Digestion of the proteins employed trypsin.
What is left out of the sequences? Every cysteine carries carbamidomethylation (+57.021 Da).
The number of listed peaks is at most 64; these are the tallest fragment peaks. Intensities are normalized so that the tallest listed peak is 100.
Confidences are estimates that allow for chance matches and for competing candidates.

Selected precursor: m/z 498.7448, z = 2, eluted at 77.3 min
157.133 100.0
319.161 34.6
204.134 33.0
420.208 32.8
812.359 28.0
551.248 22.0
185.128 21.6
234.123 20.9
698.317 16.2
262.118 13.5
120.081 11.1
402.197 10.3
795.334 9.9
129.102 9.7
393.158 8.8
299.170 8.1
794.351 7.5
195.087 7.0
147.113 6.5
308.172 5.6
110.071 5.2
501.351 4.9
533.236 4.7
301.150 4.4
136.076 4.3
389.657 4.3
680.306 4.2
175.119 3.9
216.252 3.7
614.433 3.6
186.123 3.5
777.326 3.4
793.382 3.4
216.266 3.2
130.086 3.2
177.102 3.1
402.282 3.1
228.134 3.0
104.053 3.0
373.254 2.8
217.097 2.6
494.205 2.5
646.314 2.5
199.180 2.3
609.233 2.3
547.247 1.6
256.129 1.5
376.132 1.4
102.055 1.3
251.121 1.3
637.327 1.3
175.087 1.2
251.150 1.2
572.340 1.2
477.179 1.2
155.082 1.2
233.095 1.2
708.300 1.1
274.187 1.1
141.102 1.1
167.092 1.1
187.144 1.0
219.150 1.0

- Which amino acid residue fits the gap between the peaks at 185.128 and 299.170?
  Between the peaks lies a gap of 114.042, matching asparagine (N), for which the residue mass is 114.043.

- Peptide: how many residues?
  Length: 9 residues.

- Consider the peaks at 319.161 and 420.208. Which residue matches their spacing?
  Subtraction gives 101.047, which matches the residue mass of threonine (T) (101.048).

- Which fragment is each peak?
    157.133 a2
  319.161 y3
  204.134 y2
  420.208 y4
  812.359 y7
  551.248 y5
  185.128 b2
  234.123 int(NF-CO)
  698.317 y6
  262.118 int(NF)
  120.081 F immonium
  402.197 y4-H2O
  795.334 y7-NH3
  129.102 y1-H2O
  393.158 int(NFM)
  299.170 b3
  794.351 y7-H2O
  147.113 y1
  533.236 y5-H2O
  301.150 y3-H2O
  680.306 y6-H2O
  186.123 y2-H2O
  130.086 y1-NH3
  228.134 int(IN)
  104.053 M immonium
  494.205 int(NFMT)
  233.095 int(MT)

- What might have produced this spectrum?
  AINFMTN(deam)GK
Conf.: near certain
Also possible: -

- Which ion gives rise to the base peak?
  You are looking at a2 at m/z 157.133, which corresponds to the first 2 residues (AI), charge 1+, minus CO.

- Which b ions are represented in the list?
  b2 and b3.